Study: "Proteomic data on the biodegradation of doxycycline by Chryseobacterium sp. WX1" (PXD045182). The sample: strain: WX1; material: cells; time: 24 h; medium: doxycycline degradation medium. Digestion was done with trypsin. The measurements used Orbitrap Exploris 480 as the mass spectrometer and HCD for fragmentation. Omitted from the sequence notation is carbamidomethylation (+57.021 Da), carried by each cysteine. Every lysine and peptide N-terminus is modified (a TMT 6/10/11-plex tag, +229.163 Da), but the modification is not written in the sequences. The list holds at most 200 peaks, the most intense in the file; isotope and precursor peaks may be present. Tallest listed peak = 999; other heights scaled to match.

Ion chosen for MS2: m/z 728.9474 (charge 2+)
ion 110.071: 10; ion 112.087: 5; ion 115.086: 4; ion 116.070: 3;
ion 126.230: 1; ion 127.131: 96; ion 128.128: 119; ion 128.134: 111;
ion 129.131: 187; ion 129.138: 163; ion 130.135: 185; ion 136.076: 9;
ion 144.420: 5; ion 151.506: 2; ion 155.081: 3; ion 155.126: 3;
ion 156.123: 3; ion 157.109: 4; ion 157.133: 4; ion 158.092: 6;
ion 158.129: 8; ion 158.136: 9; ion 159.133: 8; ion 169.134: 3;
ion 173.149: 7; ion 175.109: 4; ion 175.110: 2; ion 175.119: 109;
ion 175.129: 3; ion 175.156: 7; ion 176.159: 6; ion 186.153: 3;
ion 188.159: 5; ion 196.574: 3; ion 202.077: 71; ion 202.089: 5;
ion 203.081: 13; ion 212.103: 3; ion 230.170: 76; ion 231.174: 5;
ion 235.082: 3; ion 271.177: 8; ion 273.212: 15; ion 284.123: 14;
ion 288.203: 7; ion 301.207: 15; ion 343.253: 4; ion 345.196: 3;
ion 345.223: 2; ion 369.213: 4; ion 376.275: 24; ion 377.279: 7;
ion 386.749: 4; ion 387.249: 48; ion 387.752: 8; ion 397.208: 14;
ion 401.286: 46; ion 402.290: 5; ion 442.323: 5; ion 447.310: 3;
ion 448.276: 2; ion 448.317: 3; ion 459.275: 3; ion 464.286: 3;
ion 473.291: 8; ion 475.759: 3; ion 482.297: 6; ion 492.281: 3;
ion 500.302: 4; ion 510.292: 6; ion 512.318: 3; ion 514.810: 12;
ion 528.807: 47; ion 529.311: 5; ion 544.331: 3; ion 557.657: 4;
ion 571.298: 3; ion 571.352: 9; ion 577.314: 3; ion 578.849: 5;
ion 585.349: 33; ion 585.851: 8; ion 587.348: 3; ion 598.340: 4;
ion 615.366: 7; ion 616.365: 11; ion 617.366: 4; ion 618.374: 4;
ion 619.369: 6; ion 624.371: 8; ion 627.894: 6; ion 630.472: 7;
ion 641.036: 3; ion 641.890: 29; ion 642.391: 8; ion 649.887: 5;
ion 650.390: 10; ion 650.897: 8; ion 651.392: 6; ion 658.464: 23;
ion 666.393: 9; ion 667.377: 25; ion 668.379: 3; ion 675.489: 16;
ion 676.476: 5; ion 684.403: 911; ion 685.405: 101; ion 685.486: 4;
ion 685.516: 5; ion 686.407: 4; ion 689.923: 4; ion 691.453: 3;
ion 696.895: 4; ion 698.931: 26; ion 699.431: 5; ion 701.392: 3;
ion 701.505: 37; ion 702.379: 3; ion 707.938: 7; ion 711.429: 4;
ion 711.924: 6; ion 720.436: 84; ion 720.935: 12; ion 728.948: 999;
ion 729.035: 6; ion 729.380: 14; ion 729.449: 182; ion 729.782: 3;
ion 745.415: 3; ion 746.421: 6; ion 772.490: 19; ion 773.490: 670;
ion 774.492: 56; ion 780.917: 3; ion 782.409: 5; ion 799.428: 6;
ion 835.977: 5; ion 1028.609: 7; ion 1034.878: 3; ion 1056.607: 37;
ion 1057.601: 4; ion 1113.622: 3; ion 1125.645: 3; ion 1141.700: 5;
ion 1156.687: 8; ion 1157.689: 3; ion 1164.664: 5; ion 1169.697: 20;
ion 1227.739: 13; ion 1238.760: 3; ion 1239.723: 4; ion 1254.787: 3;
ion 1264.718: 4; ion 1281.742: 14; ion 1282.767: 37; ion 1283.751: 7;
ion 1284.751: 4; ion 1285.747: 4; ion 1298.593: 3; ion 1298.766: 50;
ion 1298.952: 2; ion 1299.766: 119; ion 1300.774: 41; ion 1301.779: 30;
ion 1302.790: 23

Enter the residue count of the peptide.
9 residues long.

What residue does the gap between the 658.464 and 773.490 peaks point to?
Gap: 115.026 | Match: aspartate (D) | Residue mass: 115.027

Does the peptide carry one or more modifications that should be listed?
No modifications to list.

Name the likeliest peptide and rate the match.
{"AKDPGEILR": 0.98}

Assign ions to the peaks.
y1 (175.119); y2 (288.203); y3 (401.286); y5 (587.348); y6 (684.403); y7 (799.428); y8 (1156.687); y8^2 (578.849); b1 (301.207); b2 (658.464); b3 (773.490); b5^2 (464.286); b6 (1056.607); b6^2 (528.807); b7 (1169.697); b7^2 (585.349); b8 (1282.767); b8^2 (641.890); y1-H2O (157.109); y1-NH3 (158.092); y2-NH3 (271.177); y4-H2O (512.318); y6-H2O (666.393); y6-NH3 (667.377); y7-NH3 (782.409); a1 (273.212); a2 (630.472); a6 (1028.609); a7 (1141.700); a8 (1254.787); p-NH3^2 (720.436); p^2 (728.948); internal PG (155.081); internal PGE (284.123); internal PGEI (397.208); internal KD (473.291); internal PGEIL (510.292); immonium R-NH3 (112.087); cleaved tag (230.170); reporter (127.131); reporter (128.128); reporter (128.134); reporter (129.131); reporter (129.138); reporter (130.135); cleaved tag M+1 (231.174); y3 M+1 (402.290); b6^2 M+1 (529.311); b7^2 M+1 (585.851); b8^2 M+1 (642.391); y6-NH3 M+1 (668.379); y6 M+1 (685.405); y6 M+2 (686.407); p-NH3^2 M+1 (720.935); p^2 M+1 (729.449); b3 M+1 (774.492); b6 M+1 (1057.601); y8 M+1 (1157.689)

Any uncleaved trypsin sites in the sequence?
The chain stayed uncut after K2, which makes 1.